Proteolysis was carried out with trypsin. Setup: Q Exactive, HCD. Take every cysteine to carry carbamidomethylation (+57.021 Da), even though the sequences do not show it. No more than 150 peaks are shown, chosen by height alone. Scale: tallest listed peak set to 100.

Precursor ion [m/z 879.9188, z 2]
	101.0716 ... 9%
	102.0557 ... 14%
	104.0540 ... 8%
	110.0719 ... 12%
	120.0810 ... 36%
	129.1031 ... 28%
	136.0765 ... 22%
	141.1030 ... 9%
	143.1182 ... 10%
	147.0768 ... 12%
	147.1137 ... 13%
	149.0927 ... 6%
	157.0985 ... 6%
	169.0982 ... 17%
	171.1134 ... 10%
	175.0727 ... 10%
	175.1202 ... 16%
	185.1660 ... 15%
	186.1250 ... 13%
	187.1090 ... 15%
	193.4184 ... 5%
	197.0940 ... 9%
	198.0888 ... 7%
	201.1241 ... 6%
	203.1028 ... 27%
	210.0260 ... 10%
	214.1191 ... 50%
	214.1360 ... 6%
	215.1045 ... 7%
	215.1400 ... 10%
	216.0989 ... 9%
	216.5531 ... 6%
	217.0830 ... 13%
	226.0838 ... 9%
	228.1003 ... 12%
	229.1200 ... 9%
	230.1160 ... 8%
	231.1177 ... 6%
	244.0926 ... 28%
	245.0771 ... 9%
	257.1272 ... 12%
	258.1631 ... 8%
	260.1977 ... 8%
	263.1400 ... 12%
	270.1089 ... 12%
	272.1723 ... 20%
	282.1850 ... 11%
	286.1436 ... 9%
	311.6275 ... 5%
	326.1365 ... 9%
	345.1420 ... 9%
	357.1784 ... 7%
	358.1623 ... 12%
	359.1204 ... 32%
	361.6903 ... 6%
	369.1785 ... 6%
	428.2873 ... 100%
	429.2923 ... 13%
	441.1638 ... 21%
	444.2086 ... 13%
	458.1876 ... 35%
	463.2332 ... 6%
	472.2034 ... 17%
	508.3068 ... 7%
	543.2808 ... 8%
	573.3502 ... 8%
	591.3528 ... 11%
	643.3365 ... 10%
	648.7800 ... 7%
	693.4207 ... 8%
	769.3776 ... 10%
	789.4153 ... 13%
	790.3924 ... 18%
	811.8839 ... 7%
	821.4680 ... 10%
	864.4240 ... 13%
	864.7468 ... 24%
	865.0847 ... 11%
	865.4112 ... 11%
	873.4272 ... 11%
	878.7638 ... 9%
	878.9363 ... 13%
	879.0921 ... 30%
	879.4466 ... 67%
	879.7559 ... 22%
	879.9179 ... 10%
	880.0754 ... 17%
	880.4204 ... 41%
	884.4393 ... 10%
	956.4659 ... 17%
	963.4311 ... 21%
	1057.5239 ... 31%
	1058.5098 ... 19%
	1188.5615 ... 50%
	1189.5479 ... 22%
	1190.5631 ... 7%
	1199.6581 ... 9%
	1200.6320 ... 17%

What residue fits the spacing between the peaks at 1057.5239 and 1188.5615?
Gap: 131.0376 | Match: methionine (M) | Residue mass: 131.0405

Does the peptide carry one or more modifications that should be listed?
The answer is no.

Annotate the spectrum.
y1 = 147.1137, y2 = 260.1977, y4 = 428.2873, y5 = 591.3528, y8 = 956.4659, y9 = 1057.5239, y10 = 1188.5615, b2 = 214.1191, b4 = 458.1876, y1-H2O = 129.1031, b2-NH3 = 197.0940, b3-NH3 = 326.1365, b4-NH3 = 441.1638, a2 = 186.1250, precursor++ = 879.9179, internal-EDI = 358.1623, internal-NED = 359.1204, internal-NEDI = 472.2034, imm E = 102.0557, imm M = 104.0540, imm Y = 136.0765, y4 13C = 429.2923

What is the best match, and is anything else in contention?
VNEDIMTDSYYPALK, high

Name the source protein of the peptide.
Exocyst complex component (Mp_1g07700, A0AAF6AMN4), residues 155 to 169 (shared; other genes: 1).